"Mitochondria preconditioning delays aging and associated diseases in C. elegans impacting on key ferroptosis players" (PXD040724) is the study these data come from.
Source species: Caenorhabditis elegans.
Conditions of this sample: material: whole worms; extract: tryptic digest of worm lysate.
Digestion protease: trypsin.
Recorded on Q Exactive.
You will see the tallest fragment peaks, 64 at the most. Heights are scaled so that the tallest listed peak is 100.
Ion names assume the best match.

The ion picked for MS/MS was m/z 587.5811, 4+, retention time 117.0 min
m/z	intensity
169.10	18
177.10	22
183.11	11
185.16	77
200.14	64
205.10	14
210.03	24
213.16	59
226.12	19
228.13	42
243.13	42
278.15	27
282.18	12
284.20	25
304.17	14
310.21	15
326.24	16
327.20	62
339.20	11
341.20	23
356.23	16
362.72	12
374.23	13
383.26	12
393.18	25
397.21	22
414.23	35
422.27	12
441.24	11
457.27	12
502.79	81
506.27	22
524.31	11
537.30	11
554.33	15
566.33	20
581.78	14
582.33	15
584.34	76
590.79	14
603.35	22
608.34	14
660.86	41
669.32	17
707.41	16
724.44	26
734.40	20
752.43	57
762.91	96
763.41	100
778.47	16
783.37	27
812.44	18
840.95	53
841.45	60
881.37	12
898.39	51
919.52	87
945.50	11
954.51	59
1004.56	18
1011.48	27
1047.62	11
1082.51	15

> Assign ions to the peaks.
a2 185.16 | b2 213.16 | internal-IGG 228.13 | internal-VGF 304.17 | b3 327.20 | y3 422.27 | y9^2 524.31 | b6-NH3 537.30 | b6 554.33 | y11^2 603.35 | y5 608.34 | y12^2 660.86 | b8-NH3 707.41 | b8 724.44 | y13^2 734.40 | y14^2 762.91 | y14^2+i 763.41 | y15^2 812.44 | y16^2 840.95 | y16^2+i 841.45 | y8 919.52 | y19^2 954.51 | y9 1047.62

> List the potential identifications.
VINIGGLGVGFDSAKPLTGEFKK
Reliability: 0.99
Other possibilities: none in contention

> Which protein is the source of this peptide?
UDP-glucuronosyltransferase (ugt-61, O16276), residues 270 to 292.

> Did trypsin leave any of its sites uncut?
Count: 1. Location: after K22.

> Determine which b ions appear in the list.
b2, b3, b6 and b8.

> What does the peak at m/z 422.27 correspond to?
For m/z 422.27, the assignment is y3: the last 3 residues (FKK), charge 1+.